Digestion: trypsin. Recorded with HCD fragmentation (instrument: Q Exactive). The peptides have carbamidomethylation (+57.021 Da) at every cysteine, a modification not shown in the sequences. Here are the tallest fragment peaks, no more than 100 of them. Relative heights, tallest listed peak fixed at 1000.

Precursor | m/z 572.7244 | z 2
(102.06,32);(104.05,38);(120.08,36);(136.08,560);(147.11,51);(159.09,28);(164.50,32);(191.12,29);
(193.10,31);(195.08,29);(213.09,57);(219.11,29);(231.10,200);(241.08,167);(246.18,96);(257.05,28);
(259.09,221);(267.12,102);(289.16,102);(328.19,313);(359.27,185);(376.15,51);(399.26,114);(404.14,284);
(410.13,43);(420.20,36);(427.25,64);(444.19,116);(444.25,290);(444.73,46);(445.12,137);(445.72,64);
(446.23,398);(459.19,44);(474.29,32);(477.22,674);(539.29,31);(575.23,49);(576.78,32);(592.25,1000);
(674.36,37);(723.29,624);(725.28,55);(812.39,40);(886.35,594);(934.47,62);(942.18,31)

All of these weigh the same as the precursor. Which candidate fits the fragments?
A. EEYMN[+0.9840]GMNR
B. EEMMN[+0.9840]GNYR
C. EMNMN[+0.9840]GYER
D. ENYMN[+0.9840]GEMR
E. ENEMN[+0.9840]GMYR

The answer is A. How many b and y ions match? 7 for A, 2 for B, 0 for C, 0 for D and 0 for E.

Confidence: 0.99
What each peak is: [(102.06, "a1"), (104.05, "immonium M"), (136.08, "immonium Y"), (231.10, "a2"), (241.08, "b2-H2O"), (259.09, "b2"), (289.16, "y2"), (404.14, "b3-H2O"), (420.20, "y3"), (477.22, "y4"), (592.25, "y5"), (723.29, "y6"), (886.35, "y7")]